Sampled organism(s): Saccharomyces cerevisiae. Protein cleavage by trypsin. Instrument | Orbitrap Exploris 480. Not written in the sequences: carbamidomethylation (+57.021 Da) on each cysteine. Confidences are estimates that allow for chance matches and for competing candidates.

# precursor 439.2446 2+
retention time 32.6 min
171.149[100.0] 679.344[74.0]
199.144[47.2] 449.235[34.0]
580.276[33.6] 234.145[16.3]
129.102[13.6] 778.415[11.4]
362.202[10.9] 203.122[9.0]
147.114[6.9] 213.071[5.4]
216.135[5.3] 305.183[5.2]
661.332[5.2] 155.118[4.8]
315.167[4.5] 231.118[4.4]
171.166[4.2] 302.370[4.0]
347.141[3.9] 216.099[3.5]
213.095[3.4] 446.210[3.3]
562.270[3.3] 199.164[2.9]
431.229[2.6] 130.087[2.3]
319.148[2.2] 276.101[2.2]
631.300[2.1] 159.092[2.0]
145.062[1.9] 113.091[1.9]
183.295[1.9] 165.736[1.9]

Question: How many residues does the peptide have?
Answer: It has 9 residues.

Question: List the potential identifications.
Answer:
1. VVVMSGASK (99%)

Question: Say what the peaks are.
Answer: y1-H2O (129.102); y1-NH3 (130.087); internal SG (145.062); y1 (147.114); a2 (171.149); b2 (199.144); internal VM-CO (203.122); internal SGA (216.099); y2-H2O (216.135); internal VM (231.118); y2 (234.145); internal MSG (276.101); y3 (305.183); internal MSGA (347.141); y4 (362.202); y5-H2O (431.229); y5 (449.235); y6-H2O (562.270); y6 (580.276); y7-H2O (661.332); y7 (679.344); y8 (778.415)

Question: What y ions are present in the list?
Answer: y1, y2, y3, y4, y5, y6, y7 and y8.

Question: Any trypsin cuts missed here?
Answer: Missed cleavages: none.